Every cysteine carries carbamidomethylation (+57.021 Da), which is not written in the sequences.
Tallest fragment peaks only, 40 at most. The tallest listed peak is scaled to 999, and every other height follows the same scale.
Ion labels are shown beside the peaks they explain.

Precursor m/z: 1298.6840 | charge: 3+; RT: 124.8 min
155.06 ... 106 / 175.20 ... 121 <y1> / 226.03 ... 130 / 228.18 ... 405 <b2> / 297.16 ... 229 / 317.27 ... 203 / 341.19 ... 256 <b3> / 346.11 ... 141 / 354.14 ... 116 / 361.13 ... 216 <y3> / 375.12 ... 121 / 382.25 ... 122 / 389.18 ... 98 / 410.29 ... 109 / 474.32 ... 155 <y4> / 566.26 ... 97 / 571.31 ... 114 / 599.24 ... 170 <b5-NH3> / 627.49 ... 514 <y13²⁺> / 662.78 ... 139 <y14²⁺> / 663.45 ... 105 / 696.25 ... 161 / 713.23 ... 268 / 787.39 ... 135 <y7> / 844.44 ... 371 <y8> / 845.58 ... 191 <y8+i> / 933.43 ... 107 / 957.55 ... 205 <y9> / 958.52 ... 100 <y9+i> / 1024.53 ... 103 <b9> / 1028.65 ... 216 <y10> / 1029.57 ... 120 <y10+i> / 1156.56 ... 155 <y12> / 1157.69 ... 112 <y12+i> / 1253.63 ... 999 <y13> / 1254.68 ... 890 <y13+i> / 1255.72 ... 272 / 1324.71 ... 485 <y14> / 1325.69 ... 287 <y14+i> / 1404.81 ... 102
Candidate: LNLFQLSAHPGIVQEGYDETDEIAPGAALGSLLLSVR
Certainty: 0.90
Formula: C174H277N45O56 | Intensity explained: 71% | Cleavages seen: 13 of 36 | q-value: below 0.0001 | Protein match: Putative major capsid protein (SPN3US_0075, G5DEG8) | Protein positions: 267-303 | Organism: Salmonella phage | Precursor neutral mass: 3893.030 Da | Order not shown by the fragments: L1-N2, F4-H9, P10-I23, G26-A27, S31-L33, S35-V36

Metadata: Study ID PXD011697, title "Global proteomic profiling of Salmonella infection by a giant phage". Sample organism: Salmonella phage SPN3US. The sample: material: cells; medium: M9CA medium with glucose. Proteins were subjected to digestion with trypsin. Instrument of acquisition: Orbitrap Fusion Lumos. Low-resolution MS/MS; allow 0.5 m/z on fragment masses.